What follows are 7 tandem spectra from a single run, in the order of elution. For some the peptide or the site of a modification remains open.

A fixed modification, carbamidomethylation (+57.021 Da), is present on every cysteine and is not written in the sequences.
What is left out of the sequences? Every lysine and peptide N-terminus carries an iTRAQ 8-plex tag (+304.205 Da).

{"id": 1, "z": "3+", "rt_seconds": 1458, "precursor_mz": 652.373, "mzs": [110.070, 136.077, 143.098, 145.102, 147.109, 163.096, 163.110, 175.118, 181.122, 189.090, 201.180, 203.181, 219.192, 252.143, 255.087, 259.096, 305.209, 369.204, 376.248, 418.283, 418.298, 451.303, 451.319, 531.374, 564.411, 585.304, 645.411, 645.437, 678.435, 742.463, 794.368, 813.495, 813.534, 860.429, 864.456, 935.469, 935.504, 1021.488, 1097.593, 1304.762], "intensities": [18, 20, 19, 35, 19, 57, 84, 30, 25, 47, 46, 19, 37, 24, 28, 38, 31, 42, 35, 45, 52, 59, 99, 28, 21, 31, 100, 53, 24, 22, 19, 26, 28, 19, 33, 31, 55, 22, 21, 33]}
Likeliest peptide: IINPAFTSENIK
Confidence in the match: secure, 99%
Formula: C75[13C]14H147N21[15N]2O25
Precursor neutral mass: 1954.097 Da
Marked peaks:
y1	451.32
y2	564.41
y3	678.44
b1	418.30
b2	531.37
b3	645.41
b4	742.46
b5	813.50
tag ion	305.21

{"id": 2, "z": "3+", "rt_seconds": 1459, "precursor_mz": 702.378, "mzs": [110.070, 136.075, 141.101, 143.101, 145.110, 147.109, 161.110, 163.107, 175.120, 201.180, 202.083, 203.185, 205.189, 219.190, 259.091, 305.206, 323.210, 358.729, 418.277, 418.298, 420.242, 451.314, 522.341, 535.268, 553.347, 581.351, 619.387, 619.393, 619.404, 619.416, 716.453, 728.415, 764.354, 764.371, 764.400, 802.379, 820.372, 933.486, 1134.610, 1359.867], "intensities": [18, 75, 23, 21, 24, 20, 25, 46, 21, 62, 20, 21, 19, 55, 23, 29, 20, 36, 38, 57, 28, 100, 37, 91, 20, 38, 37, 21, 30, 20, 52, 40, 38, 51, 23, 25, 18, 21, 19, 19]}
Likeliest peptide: LYFYQDPGTPPAK
Confidence in the match: secure, 99%
Formula: C86[13C]14H149N21[15N]2O26
Precursor neutral mass: 2104.112 Da
Marked peaks:
y1	451.31
y2	522.34
y3	619.40
y4	716.45
y4++	358.73
b1	418.30
b2	581.35
b3	728.42
imm(Y)	136.08
tag ion	305.21

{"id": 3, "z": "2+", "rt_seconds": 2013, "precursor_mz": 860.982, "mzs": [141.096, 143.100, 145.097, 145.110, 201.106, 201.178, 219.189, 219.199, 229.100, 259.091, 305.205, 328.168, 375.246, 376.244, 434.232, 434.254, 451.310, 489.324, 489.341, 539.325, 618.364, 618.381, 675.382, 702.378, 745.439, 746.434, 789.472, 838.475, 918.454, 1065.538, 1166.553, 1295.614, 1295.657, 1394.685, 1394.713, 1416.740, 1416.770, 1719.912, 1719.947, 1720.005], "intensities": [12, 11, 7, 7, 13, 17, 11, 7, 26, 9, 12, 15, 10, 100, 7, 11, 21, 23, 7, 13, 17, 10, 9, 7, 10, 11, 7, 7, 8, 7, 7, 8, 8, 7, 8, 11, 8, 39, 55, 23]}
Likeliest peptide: EFASVFLGDK
Confidence in the match: favoured, 70%
Precursor neutral mass: 1719.949 Da
Marked peaks:
y1	451.31
b1	434.25
b5	838.48

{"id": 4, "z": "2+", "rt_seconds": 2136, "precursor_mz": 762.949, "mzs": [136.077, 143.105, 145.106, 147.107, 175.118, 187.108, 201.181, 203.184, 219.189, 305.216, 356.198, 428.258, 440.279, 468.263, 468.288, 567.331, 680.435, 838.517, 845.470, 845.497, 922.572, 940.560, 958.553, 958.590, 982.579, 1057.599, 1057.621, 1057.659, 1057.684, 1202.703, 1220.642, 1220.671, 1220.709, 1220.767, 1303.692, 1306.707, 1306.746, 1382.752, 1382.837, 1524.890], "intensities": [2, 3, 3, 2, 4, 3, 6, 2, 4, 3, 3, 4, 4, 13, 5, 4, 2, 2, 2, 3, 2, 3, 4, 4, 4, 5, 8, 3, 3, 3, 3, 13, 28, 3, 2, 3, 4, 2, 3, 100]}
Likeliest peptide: YVLQNILTTR
Confidence in the match: probable, 90%
Formula: C62[13C]7H117N18[15N]O19
Precursor neutral mass: 1523.883 Da
Marked peaks:
y1	175.12
y7	845.50
y8	958.55
y9	1057.62
b1	468.26
b2	567.33
b3	680.44
y8-H2O	940.56
a1	440.28
parent	1524.89
imm(Y)	136.08

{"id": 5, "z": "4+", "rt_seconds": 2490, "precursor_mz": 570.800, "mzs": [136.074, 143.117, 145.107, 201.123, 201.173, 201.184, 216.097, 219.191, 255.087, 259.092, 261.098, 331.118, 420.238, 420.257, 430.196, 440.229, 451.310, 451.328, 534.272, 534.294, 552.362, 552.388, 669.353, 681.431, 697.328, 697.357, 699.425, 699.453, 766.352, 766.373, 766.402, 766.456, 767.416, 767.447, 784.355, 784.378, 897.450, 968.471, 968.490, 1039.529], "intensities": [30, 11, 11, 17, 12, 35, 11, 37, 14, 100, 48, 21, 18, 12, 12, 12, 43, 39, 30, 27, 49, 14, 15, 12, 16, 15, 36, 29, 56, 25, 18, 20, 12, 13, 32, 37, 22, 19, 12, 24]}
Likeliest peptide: DNYSLAAVTNDIFTK
Confidence in the match: secure, 99%
Formula: C88[13C]14H162N24[15N]2O32
Precursor neutral mass: 2279.171 Da
Marked peaks:
y1	451.31
y2	552.36
y3	699.43
b1	420.24
b2	534.27
b3	697.36
b4	784.38
b5	897.45
b6	968.49
b7	1039.53
y3-H2O	681.43
b4-H2O	766.37
a3	669.35
imm(Y)	136.07

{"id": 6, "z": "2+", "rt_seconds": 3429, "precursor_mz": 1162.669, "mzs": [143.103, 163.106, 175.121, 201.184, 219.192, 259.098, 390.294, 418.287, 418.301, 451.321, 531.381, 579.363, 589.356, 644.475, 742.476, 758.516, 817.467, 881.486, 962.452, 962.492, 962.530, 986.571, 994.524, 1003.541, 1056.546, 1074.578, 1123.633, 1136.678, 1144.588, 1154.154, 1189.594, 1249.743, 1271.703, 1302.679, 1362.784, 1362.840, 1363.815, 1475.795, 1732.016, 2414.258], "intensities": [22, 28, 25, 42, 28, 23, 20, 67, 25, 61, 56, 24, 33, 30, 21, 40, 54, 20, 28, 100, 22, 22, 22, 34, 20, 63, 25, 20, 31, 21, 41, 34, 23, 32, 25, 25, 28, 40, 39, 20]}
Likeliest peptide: LLLNYTNLIPEGLYLDR
Confidence in the match: secure, 99%
Formula: C101[13C]7H174N25[15N]O30
Precursor neutral mass: 2323.323 Da
Marked peaks:
y1	175.12
y8	962.49
y11	1302.68
b1	418.30
b2	531.38
b3	644.48
b4	758.52
b7	1136.68
b8	1249.74
b9	1362.84
parent-NH3++	1154.15

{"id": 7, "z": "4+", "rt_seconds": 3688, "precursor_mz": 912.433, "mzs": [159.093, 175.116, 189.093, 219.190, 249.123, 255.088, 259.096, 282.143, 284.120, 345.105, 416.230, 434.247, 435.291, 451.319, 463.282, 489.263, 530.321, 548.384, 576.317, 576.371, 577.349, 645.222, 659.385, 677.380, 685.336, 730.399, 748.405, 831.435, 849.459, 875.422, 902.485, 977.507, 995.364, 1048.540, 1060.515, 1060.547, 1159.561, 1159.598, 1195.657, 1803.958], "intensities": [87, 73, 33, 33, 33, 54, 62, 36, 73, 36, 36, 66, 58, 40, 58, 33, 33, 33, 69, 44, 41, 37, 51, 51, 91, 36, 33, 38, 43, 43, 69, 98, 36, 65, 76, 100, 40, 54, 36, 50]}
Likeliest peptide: EAATATAGAFPADMDDAYDWLVSVNDDILER
Confidence in the match: probable, 90%
Formula: C152[13C]7H240N39[15N]O56S
Precursor neutral mass: 3645.703 Da
Marked peaks:
y1	175.12
y4	530.32
y9	1060.52
y10	1159.60
b1	434.25
b3	576.32
b4	677.38
b5	748.41
b6	849.46
b8	977.51
b9	1048.54
b5-H2O	730.40
b6-H2O	831.44
b7-H2O	902.49
internal PAD	284.12
imm(W)	159.09

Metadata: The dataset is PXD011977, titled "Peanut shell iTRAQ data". The analysed material came from Arachis hypogaea. Experimental condition: run type: fraction series; material: shell; extract: high-pH reversed-phase peptide fraction; itraq channels: mixed treatment conditions. Protease used: trypsin. Instrument of acquisition: TripleTOF 5600.